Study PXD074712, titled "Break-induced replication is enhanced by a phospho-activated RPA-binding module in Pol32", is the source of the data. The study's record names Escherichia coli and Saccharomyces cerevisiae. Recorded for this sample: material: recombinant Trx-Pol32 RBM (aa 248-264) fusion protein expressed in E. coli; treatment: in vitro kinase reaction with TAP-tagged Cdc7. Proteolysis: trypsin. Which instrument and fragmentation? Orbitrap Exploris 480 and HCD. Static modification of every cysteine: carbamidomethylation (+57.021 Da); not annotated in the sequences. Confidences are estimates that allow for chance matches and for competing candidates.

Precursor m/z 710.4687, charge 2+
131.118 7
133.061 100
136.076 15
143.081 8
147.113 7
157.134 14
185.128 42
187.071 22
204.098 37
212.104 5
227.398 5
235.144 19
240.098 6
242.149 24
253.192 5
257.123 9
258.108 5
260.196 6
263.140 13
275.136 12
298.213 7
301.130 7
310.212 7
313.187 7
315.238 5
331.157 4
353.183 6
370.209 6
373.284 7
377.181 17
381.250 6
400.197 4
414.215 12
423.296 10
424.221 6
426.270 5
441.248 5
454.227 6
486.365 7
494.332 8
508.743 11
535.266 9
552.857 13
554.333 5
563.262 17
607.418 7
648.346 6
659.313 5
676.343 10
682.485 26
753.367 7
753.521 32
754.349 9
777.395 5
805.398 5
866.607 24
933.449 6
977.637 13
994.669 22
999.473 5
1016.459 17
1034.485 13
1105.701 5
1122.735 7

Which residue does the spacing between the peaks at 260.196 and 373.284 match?
The peaks are 113.088 apart, matching leucine or isoleucine (L/I) with residue mass 113.084.

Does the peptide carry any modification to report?
Modifications to report: none.

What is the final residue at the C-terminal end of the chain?
Lysine, K.

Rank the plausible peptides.
IALQQIAPVLLLK [99%]

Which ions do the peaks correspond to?
m/z 147.113: y1
m/z 157.134: a2
m/z 185.128: b2
m/z 260.196: y2
m/z 298.213: b3
m/z 310.212: PVL internal
m/z 313.187: ALQ internal
m/z 370.209: LQQ internal
m/z 373.284: y3
m/z 381.250: IAPV internal
m/z 423.296: PVLL internal
m/z 426.270: b4
m/z 441.248: ALQQ internal
m/z 486.365: y4
m/z 554.333: b5
m/z 682.485: y6
m/z 753.521: y7
m/z 866.607: y8
m/z 977.637: y9-NH3
m/z 994.669: y9
m/z 1105.701: y10-NH3
m/z 1122.735: y10